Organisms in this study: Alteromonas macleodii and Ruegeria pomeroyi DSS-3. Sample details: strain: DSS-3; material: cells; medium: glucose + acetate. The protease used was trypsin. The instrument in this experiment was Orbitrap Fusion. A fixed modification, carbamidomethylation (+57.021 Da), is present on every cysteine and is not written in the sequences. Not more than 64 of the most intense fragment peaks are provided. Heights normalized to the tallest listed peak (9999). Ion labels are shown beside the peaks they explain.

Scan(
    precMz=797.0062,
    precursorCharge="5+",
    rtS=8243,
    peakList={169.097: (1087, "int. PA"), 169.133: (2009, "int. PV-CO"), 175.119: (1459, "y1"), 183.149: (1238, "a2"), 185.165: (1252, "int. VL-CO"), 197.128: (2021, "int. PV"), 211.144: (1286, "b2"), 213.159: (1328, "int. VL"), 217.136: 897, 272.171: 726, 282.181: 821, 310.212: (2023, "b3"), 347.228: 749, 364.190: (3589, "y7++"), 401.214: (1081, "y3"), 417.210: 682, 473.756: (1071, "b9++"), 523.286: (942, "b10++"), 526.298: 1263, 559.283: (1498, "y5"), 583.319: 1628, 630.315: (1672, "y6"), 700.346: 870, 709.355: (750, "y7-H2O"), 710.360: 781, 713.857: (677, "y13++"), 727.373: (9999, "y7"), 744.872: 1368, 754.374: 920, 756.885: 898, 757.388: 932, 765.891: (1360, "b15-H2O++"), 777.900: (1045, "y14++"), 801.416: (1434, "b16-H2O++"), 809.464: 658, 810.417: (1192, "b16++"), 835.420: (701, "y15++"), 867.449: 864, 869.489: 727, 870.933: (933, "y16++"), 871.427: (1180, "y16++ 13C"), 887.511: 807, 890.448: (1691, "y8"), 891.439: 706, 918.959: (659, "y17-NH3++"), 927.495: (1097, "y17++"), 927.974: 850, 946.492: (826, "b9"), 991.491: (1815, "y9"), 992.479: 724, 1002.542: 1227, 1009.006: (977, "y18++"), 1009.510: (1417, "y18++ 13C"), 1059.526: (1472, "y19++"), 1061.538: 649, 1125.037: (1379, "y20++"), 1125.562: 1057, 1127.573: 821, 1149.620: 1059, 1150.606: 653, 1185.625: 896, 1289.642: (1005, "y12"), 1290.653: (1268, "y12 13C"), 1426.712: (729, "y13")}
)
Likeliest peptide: IPVLVDGDHVITDSSAIMTYLADKHGQLTYPAGTPER
Certainty: almost certain
Mods: none
Formula: C176H278N46O57S
Theoretical neutral mass: 3979.9990 Da
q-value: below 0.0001
Taxon: Ruegeria pomeroyi
Neutral mass: 3979.995 Da